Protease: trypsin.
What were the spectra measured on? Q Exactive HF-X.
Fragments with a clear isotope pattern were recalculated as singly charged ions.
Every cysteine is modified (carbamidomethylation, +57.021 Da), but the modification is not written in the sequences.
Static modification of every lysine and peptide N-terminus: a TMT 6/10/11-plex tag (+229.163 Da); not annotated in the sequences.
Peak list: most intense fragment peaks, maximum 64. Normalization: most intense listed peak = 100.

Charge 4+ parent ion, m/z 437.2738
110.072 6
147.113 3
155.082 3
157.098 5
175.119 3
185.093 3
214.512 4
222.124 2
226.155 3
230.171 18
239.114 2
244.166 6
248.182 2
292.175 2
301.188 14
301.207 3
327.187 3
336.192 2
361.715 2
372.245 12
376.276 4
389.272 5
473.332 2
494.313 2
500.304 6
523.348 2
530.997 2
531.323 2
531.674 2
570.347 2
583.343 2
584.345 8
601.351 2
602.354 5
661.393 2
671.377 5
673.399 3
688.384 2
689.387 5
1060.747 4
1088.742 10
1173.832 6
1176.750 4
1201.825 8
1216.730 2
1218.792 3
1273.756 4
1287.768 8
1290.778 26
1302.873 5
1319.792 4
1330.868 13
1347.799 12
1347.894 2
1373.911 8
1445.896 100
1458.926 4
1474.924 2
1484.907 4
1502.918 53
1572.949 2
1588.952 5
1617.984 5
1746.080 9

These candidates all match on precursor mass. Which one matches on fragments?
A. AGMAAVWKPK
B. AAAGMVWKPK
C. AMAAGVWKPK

Selected: B, AAAGMVWKPK. Per candidate, the matched b and y ions number 5 for A, 7 for B and 5 for C.

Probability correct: 85%
Fragment ions:
376.276  y1 +K
473.332  y2 +P
1445.896  y9
301.207  b1 +A
372.245  b2 +A
500.304  b4 +AG
1273.756  b8
1746.080  precursor
230.171  cleaved tag